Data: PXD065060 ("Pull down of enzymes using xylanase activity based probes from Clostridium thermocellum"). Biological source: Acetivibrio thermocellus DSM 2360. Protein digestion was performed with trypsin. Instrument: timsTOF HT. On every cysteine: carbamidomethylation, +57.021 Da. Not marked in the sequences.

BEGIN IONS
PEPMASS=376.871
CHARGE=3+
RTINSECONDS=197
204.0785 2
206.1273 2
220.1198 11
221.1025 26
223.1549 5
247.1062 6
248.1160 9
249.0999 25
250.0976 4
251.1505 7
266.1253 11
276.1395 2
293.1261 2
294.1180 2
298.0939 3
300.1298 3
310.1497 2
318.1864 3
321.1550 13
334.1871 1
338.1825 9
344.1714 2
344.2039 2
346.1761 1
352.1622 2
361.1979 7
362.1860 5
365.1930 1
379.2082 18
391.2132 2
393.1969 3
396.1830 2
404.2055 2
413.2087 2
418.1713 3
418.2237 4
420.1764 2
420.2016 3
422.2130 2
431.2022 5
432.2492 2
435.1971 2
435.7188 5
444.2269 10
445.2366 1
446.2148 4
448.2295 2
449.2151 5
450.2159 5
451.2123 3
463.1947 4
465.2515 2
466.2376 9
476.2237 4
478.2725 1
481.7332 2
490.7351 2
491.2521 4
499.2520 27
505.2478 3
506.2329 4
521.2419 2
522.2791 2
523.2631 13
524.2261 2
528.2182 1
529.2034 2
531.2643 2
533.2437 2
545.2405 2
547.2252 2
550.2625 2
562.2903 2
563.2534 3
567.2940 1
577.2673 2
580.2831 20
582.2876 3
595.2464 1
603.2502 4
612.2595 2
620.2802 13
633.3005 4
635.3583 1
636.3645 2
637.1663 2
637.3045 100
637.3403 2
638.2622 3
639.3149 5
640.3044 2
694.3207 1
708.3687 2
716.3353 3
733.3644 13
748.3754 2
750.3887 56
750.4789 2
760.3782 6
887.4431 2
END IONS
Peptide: IQHIGGGQYR [0.99]
Modifications: none
Elemental formula: C49H77N17O14
From protein: Carbohydrate binding family 6 (Cthe_2193, A3DHG6)
Protein positions: 561-570
Neutral mass: 1127.591 Da
Marked peaks:
- 223.1549: int(HI-CO)
- 251.1505: int(HI)
- 266.1253: int(QH)
- 300.1298: int(GGGQ)
- 321.1550: y2-NH3
- 338.1825: y2
- 361.1979: b3-H2O
- 362.1860: b3-NH3
- 365.1930: int(HIGG)
- 379.2082: b3
- 435.7188: y8-NH3++
- 444.2269: y8++
- 448.2295: y3-H2O
- 449.2151: y3-NH3
- 466.2376: y3
- 505.2478: y4-H2O
- 506.2329: y4-NH3
- 523.2631: y4
- 563.2534: y5-NH3
- 580.2831: y5
- 620.2802: y6-NH3
- 637.3045: y6
- 733.3644: y7-NH3
- 750.3887: y7
- 887.4431: y8